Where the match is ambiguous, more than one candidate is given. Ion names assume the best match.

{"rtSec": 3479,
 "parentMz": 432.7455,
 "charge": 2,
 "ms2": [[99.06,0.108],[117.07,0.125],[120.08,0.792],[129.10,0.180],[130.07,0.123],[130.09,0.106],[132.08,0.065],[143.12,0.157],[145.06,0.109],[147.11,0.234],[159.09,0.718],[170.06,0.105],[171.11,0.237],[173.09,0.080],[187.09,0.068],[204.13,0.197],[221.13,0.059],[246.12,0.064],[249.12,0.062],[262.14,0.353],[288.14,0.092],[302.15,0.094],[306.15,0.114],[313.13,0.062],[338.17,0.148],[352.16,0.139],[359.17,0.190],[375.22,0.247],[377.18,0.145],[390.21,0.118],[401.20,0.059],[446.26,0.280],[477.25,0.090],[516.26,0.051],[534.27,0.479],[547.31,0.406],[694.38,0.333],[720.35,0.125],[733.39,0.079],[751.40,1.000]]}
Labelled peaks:
mz,ion
147.11,y1 +K
262.14,y2 +D
375.22,y3 +L
446.26,y4 +A
547.31,y5 +T
694.38,y6 +F
751.40,y7 +G
171.11,b2 +LG
129.10,y1-18
130.09,y1-17
733.39,y7-18
143.12,a2
173.09,int. TA
221.13,int. FT-28
249.12,int. FT
288.14,int. GFT-18
306.15,int. GFT
377.18,int. GFTA
401.20,int. TALD
120.08,imm F
Candidates, best first:
#1 LGFTALDK (prob. 0.99)
PTMs: none
Monoisotopic mass: 863.4753 Da
Precursor error: +1.4 ppm
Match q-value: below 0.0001
Organism: Danio rerio
Precursor neutral mass: 863.476 Da

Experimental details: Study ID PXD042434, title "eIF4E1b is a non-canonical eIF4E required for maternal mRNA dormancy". In terms of species, the sample is from Danio rerio. Proteins were digested with trypsin. The fragmentation method was HCD.